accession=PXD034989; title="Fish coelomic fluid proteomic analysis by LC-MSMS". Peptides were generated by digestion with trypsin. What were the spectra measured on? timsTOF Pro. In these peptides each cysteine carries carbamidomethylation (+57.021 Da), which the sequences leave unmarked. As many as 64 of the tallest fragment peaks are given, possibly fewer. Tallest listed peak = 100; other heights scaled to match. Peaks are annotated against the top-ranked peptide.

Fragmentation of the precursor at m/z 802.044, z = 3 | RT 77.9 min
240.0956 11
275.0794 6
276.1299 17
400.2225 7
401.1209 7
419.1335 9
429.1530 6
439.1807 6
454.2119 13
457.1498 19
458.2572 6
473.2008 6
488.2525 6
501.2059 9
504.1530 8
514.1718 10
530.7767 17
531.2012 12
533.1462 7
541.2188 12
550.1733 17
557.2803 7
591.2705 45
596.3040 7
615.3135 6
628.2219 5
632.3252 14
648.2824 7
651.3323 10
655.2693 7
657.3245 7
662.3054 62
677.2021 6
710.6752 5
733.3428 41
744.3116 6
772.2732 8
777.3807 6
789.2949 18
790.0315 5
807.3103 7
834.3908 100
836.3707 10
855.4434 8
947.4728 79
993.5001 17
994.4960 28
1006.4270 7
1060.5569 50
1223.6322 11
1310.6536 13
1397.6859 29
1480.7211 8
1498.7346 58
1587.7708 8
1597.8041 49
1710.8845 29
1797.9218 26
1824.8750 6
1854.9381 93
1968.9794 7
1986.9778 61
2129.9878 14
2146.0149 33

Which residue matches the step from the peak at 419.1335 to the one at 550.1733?
The gap comes to 131.0398. The residue that fits is methionine (M), residue mass 131.0405.

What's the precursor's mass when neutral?
From (m/z − 1.00728) × 3 we get 2403.110 Da.

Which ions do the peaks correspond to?
454.2119 → y3
591.2705 → y4
662.3054 → y5
733.3428 → y6
834.3908 → y7
947.4728 → y8
1060.5569 → y9
530.7767 → y9 2+
1223.6322 → y10
1310.6536 → y11
1397.6859 → y12
1498.7346 → y13
1597.8041 → y14
1710.8845 → y15
1797.9218 → y16
1854.9381 → y17
993.5001 → y18 2+
2146.0149 → y19
419.1335 → b4
550.1733 → b5
807.3103 → b8
1480.7211 → y13-H2O
401.1209 → b4-H2O
533.1462 → b5-NH3
677.2021 → b7-NH3
789.2949 → b8-H2O
275.0794 → int(NC)
439.1807 → int(TSSY)

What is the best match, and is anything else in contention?
GSNCMGSLVTSSYILTAAHCFK 99%

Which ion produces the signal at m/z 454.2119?
m/z 454.2119 is labelled y3, which refers to the last 3 residues (CFK), charge 1+.

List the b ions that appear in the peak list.
b4, b5 and b8.

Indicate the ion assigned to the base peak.
Assignment for m/z 834.3908: y7, i.e. the last 7 residues (TAAHCFK), charge 1+.

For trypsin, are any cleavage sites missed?
None were missed.